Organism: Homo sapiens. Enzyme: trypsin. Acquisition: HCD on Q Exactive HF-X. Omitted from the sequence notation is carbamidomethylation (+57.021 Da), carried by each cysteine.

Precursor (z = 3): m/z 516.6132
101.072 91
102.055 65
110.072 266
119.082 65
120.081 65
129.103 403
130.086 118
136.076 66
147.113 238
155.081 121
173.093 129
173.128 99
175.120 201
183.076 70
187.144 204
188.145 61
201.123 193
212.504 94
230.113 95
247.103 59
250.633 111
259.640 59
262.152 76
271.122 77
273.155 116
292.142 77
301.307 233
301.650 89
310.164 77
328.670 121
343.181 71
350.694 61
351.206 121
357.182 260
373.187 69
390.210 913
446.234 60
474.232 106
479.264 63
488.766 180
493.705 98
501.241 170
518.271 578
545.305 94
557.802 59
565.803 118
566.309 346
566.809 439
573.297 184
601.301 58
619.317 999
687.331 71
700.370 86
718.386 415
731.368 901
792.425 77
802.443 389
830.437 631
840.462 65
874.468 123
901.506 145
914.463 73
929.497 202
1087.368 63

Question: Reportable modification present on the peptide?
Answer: Nope.

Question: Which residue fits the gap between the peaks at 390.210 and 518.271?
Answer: The spacing of 128.061 matches glutamine (Q), whose residue mass is 128.059.

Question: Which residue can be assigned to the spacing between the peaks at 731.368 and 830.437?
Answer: The distance between the peaks is 99.069, which fits the residue mass of valine (V), 99.068.

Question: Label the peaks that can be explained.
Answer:
175.120: y1 +R
262.152: y2 +S
390.210: y4 +GA
518.271: y5 +Q
259.640: y5^2
619.317: y6 +T
310.164: y6^2
718.386: y7 +V
874.468: y9 +GV
474.232: b3 +RMW
573.297: b4 +V
731.368: b6 +TG
830.437: b7 +V
929.497: b8 +V
373.187: y4-NH3
501.241: y5-NH3
250.633: y5-H2O^2
601.301: y6-H2O
301.650: y6-NH3^2
700.370: y7-H2O
350.694: y7-H2O^2
479.264: y10-H2O^2
271.122: b2-NH3
328.670: b5-H2O^2
357.182: b6-H2O^2
446.234: a3
545.305: a4
802.443: a7
901.506: a8
173.128: VT-CO internal
201.123: VT internal
230.113: TQ internal
101.072: immonium Q

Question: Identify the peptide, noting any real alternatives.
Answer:
1. RMWVTGVVTQGASR (prob. 99%)

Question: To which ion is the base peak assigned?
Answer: m/z: 619.317 | Ion: y6 | Description: the last 6 residues (TQGASR), charge 1+

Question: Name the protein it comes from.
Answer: Lactadherin (MFGE8, Q08431), residues 135 to 148.

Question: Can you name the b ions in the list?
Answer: b3, b4, b6, b7 and b8.

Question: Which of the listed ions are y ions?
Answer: y1, y2, y4, y5, y6, y7 and y9.